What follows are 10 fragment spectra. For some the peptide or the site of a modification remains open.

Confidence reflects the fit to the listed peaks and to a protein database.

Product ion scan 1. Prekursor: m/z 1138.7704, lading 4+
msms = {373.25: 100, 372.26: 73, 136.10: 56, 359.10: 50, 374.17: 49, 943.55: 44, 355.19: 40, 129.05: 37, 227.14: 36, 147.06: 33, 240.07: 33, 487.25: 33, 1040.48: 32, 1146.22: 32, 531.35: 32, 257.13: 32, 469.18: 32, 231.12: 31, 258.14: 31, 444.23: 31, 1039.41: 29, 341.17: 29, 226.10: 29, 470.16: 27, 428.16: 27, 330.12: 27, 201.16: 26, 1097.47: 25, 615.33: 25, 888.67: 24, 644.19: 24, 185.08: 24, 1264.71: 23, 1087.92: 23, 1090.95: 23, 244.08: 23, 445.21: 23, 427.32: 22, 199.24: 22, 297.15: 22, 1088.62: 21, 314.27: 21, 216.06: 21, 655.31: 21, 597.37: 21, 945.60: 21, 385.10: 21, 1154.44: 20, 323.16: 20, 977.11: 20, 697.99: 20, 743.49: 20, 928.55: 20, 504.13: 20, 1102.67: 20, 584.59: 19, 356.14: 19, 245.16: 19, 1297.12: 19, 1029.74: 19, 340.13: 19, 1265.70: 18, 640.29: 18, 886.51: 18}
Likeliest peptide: unidentified
Precursor neutral mass: 4551.052 Da

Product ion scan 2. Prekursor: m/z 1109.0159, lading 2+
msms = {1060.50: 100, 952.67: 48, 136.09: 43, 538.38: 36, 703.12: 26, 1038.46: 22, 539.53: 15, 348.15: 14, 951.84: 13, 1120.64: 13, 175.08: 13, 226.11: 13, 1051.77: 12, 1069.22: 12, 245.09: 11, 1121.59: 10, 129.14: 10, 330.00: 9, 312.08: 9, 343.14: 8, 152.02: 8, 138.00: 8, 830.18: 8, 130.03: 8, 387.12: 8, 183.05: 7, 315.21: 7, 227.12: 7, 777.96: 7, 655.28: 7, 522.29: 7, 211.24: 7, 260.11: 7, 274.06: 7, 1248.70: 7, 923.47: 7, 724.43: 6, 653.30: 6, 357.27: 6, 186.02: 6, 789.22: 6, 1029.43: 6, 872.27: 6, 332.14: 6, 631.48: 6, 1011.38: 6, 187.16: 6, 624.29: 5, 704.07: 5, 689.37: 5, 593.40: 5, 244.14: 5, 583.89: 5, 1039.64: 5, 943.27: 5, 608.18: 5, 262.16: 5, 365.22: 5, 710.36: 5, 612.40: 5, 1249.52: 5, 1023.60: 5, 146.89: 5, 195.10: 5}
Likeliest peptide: TDGSIS(ph)GDRQPVTVADYISR, probability 0.55; alternatively TDGS(ph)ISGDRQPVTVADYISR, probability 0.40
The fragments leave the site open.
Taxon: Mus musculus
Precursor neutral mass: 2216.017 Da
Assignments (top candidate): 1060.50 parent-H3PO4^2, 136.09 immonium Y, 538.38 y4, 703.12 y12^2, 539.53 y4 13C, 1120.64 y10, 175.08 y1, 245.09 y2-NH3, 1121.59 y10 13C, 343.14 b4-H2O, 274.06 b3, 1248.70 y11, 923.47 y17-H3PO4^2, 724.43 y6, 653.30 y5, 357.27 y3-H2O, 244.14 y2-H2O, 262.16 y2, 1249.52 y11 13C, 1023.60 y9

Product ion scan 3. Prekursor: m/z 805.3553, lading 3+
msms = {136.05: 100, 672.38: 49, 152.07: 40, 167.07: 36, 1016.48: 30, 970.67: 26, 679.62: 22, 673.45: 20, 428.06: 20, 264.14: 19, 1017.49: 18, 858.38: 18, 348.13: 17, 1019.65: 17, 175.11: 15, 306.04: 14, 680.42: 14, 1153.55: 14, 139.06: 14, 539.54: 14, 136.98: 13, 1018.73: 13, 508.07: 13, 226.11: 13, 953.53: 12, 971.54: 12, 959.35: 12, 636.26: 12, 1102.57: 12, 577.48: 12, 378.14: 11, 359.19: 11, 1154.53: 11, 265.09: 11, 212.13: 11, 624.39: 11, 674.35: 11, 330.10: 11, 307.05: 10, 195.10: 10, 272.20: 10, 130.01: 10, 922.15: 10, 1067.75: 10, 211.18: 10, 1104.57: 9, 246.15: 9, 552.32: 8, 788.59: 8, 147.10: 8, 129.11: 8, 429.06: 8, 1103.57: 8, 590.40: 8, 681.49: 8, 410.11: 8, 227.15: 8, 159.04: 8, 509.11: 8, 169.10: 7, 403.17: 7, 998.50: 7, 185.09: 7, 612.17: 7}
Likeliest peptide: LPS(ph)PPNTVDMEHGTWPSESPR, probability 0.98
Formula: C101H153N28O37PS
Backbone bonds with an ion: 12 of 20
Taxon: Mus musculus
Precursor neutral mass: 2413.044 Da
Assignments: 672.38 y6, 1016.48 y9, 970.67 y17^2, 679.62 b13-H3PO4^2 or y18^3, 673.45 y6 13C, 1017.49 y9 13C, 858.38 y7, 175.11 y1, 1153.55 y10, 959.35 y8, 1102.57 y19^2, 577.48 y10^2, 378.14 b3, 359.19 y3, 1154.53 y10 13C, 272.20 y2, 922.15 y16^2, 211.18 b2, 159.04 immonium W, 998.50 y9-H2O

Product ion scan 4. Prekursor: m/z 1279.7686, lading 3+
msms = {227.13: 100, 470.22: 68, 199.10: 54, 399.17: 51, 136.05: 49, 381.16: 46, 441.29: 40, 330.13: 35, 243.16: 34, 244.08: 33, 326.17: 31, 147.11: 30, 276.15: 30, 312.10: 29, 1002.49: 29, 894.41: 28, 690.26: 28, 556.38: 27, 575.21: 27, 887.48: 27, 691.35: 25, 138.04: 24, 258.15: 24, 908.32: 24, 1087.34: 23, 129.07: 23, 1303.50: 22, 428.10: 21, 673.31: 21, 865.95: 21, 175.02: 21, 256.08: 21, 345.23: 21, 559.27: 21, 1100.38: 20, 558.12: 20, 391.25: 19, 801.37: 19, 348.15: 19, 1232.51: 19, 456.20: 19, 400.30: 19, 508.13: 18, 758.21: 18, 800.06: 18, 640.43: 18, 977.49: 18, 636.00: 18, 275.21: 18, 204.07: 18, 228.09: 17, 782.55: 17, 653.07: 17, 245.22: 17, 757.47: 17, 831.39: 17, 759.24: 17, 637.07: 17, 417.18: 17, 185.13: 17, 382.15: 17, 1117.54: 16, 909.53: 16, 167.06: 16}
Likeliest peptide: unassigned
Precursor neutral mass: 3836.284 Da

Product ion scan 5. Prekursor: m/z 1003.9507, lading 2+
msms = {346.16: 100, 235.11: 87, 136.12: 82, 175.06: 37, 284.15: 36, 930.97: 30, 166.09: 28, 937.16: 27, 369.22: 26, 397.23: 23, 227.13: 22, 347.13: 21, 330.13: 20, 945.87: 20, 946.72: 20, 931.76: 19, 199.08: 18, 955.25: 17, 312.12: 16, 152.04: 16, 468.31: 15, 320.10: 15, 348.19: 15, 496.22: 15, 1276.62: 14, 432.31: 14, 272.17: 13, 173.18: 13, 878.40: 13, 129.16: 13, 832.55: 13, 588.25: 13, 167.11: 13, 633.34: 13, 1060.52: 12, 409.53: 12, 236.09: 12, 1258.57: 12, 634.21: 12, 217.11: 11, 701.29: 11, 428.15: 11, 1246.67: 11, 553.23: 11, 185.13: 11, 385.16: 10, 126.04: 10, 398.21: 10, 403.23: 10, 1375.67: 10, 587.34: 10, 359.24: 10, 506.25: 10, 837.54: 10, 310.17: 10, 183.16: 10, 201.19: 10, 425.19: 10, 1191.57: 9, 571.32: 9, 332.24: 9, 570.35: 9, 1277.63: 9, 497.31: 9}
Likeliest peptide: HPEGIVSEVEMLSS(ph)QER, probability 0.75; alternatively HPEGIVSEVEMLS(ph)SQER, probability 0.25
The fragments leave the site open.
Taxon: Mus musculus
Precursor neutral mass: 2005.887 Da
Assignments (top candidate): 346.16 b3-H2O, 235.11 b2, 175.06 y1, 955.25 parent-H3PO4^2, 1276.62 y11-H3PO4, 432.31 y3, 588.25 y5-H3PO4, 633.34 b6, 1060.52 y9-H3PO4, 217.11 b2-H2O, 701.29 y6-H3PO4, 403.23 b4-H2O, 1375.67 y12-H3PO4, 506.25 a5, 1277.63 y11-H3PO4 13C

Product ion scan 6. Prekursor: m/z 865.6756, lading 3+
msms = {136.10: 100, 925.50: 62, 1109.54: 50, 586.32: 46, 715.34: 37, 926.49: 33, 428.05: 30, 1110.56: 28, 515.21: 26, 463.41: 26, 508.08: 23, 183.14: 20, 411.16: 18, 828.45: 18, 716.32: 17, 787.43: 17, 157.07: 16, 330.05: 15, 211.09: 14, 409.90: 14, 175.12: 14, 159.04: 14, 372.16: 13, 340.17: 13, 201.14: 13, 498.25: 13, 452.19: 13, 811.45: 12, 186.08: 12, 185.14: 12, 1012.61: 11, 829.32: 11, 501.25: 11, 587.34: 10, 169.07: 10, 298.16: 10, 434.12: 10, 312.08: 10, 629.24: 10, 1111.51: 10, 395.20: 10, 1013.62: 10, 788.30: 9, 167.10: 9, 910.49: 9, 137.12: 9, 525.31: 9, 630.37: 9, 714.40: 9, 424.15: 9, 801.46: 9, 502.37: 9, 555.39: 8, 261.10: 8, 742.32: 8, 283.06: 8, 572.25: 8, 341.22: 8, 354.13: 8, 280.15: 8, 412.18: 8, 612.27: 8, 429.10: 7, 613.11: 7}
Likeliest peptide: no peptide assigned
Precursor neutral mass: 2594.005 Da

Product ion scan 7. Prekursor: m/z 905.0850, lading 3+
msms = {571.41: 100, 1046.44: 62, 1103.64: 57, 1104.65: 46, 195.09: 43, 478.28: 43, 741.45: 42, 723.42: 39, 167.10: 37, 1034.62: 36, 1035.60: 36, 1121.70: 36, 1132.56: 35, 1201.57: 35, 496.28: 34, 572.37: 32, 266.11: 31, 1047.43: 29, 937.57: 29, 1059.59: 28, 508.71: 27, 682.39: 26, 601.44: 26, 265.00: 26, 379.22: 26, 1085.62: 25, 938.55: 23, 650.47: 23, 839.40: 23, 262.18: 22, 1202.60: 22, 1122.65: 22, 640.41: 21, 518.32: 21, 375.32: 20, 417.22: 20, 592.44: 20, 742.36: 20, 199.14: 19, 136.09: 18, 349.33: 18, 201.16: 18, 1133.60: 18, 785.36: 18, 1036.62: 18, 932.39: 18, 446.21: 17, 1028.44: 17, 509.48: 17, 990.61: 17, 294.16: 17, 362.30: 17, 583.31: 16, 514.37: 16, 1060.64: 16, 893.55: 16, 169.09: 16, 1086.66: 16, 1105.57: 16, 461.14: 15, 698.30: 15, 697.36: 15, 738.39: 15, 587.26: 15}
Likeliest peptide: EPTSVSDSENIAAIPS(ph)PVTS(ph)PVLSR, probability 0.70; alternatively EPTS(ph)VSDSENIAAIPSPVTS(ph)PVLSR, probability 0.10; alternatively EPT(ph)SVSDSENIAAIPSPVTS(ph)PVLSR, probability 0.10; alternatively EPTSVSDS(ph)ENIAAIPSPVTS(ph)PVLSR, probability 0.05
The fragments leave the site open.
Taxon: Mus musculus
Precursor neutral mass: 2712.233 Da
Assignments (top candidate): 571.41 y5, 1046.44 b10, 741.45 y7-H3PO4, 1201.57 y11-H3PO4, 496.28 b5-H2O, 572.37 y5 13C, 1047.43 b10 13C, 937.57 y9-H3PO4, 601.44 b6 or y11-H3PO4^2, 650.47 y11^2, 839.40 y7, 262.18 y2, 640.41 y6-H3PO4, 518.32 y9^2, 375.32 y3, 199.14 a2, 785.36 b8-H2O or y15-H3PO4^2, 932.39 b9, 1028.44 b10-H2O, 583.31 b6-H2O, 514.37 b5, 738.39 y6

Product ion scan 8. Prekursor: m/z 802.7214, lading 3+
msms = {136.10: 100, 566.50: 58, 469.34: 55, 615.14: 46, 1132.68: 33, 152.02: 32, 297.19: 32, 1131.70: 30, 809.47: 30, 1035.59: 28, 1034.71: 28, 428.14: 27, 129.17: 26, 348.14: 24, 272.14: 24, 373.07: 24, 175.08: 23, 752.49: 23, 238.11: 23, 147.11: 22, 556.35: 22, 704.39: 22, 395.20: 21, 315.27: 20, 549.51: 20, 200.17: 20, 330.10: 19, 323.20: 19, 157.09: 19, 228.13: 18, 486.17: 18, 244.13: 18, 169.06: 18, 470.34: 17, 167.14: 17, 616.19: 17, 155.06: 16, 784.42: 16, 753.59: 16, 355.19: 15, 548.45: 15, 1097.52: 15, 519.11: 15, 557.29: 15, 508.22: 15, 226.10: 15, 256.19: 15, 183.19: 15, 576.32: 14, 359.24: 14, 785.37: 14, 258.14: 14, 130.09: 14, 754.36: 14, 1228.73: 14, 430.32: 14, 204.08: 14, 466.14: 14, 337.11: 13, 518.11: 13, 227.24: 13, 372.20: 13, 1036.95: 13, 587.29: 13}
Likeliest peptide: not identified
Precursor neutral mass: 2405.142 Da

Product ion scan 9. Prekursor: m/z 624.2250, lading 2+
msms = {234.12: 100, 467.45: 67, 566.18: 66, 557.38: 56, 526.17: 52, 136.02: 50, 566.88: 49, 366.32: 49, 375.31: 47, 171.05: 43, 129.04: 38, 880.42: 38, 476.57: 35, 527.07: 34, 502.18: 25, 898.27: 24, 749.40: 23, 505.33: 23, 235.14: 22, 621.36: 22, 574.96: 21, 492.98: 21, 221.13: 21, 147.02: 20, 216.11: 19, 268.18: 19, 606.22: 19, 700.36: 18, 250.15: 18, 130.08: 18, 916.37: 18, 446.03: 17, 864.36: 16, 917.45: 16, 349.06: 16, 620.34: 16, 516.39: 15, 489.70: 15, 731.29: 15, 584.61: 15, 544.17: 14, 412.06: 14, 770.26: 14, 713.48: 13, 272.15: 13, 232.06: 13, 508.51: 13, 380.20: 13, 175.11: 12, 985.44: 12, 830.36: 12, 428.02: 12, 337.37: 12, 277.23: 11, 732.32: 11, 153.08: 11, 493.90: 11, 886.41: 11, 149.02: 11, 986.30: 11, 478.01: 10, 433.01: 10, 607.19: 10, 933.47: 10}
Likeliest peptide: ESS(ph)DEDRDSK, probability 0.60; alternatively ES(ph)SDEDRDSK, probability 0.40
The fragments leave the site open.
Taxon: Mus musculus
Precursor neutral mass: 1246.435 Da
Assignments (top candidate): 234.12 y2, 467.45 y8-H3PO4^2, 375.31 y6^2, 129.04 y1-H2O, 749.40 y6, 505.33 y4, 147.02 y1, 216.11 y2-H2O, 916.37 b8-H3PO4, 864.36 y7, 349.06 y3, 620.34 y5, 516.39 y8^2, 731.29 y6-H2O, 933.47 y8-H3PO4

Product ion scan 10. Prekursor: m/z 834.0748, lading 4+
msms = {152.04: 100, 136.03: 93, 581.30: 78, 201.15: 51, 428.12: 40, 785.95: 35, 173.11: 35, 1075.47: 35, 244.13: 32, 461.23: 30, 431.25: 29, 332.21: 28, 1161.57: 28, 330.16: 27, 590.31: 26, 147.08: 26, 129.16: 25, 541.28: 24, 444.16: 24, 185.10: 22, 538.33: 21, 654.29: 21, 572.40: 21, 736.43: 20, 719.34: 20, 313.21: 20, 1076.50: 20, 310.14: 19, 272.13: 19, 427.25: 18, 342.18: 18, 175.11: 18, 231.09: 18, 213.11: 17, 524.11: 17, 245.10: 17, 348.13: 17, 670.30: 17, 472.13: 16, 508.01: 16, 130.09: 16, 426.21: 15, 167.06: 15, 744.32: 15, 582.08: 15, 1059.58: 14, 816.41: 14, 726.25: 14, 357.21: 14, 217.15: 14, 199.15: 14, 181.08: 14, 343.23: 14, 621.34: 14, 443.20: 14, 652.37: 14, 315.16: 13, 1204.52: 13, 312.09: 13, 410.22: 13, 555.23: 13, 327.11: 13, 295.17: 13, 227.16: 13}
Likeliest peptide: unidentified
Precursor neutral mass: 3332.270 Da

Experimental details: The biological source of the sample is Mus musculus. Instrument = Orbitrap Fusion Lumos. The fragment scans are low resolution (about ±0.5 m/z).